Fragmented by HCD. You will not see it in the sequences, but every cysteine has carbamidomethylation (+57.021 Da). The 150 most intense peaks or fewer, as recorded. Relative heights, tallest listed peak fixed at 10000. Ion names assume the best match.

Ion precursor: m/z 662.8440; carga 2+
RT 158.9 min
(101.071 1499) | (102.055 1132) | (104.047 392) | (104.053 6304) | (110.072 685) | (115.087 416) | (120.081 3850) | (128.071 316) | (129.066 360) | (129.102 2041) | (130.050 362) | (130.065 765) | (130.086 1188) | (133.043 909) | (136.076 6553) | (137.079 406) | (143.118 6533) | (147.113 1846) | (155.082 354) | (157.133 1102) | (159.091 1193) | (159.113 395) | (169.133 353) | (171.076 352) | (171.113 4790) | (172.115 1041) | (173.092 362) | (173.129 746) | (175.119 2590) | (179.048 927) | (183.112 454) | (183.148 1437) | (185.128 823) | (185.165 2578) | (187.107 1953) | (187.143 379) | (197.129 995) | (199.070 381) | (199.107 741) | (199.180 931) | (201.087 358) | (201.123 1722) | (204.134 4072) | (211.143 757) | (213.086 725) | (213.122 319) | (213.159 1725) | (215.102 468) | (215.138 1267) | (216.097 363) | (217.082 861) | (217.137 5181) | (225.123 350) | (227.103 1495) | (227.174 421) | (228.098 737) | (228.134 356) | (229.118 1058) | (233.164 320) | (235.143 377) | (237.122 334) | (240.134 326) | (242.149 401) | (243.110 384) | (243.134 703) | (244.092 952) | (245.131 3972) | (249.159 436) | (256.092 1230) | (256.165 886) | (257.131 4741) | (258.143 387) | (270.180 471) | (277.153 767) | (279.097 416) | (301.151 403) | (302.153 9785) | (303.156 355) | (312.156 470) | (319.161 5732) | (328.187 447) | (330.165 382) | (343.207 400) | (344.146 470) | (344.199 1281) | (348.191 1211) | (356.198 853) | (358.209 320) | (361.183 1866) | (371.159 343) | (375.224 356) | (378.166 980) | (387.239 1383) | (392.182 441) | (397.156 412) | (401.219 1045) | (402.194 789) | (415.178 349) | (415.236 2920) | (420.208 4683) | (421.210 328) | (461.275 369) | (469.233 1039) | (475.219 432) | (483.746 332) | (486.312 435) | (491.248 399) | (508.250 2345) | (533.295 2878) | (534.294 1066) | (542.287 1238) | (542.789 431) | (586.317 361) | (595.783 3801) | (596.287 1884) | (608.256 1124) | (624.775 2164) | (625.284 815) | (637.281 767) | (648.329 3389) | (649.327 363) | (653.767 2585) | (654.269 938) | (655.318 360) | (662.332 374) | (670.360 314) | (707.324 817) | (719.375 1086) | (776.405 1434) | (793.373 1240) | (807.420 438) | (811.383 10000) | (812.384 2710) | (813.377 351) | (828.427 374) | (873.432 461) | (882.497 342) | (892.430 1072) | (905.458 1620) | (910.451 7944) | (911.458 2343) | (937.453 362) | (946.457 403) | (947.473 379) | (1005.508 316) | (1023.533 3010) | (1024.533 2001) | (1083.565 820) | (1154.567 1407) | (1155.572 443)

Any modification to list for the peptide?
Yes, this peptide has deamidation on N10.

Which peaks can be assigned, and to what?
104.053 (immonium M); 129.102 (y1-H2O); 130.086 (y1-NH3); 136.076 (immonium Y); 137.079 (immonium Y isotope); 143.118 (a2); 147.113 (y1); 171.113 (b2); 172.115 (b2 isotope); 185.165 (int(LV-CO)); 187.107 (y2-NH3); 187.143 (int(IT-CO)); 197.129 (int(IT-H2O)); 199.070 (int(TN(+0.98)-H2O)); 201.123 (int(DI-CO)); 204.134 (y2); 213.159 (int(LV)); 215.138 (int(IT)); 217.082 (int(TN(+0.98))); 217.137 (int(IM-CO)); 229.118 (int(DI)); 245.131 (int(IM)); 279.097 (int(YD)); 301.151 (y3-H2O); 302.153 (b3); 303.156 (b3 isotope); 312.156 (int(DIT-H2O)); 319.161 (y3); 330.165 (int(DIT)); 344.199 (int(MLV)); 378.166 (int(VYD)); 387.239 (a4); 392.182 (int(YDI)); 402.194 (y4-H2O); 415.236 (b4); 420.208 (y4); 421.210 (y4 isotope); 491.248 (int(LVYD)); 533.295 (y5); 534.294 (y5 isotope); 793.373 (y7-H2O); 811.383 (y7); 812.384 (y7 isotope); 910.451 (y8); 911.458 (y8 isotope); 1023.533 (y9); 1024.533 (y9 isotope); 1154.567 (y10); 1155.572 (y10 isotope)

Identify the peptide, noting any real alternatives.
* GIMLVYDITN(+0.98)GK	very strong, 99%

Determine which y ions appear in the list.
y1, y2, y3, y4, y5, y7, y8, y9 and y10.

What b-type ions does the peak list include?
b2, b3 and b4.

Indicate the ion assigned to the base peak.
m/z 811.383 represents y7, namely the last 7 residues (YDITNGK), charge 1+.

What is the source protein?
Ras-related protein Rab-10 (RAB10, P61026), residues 84 to 95.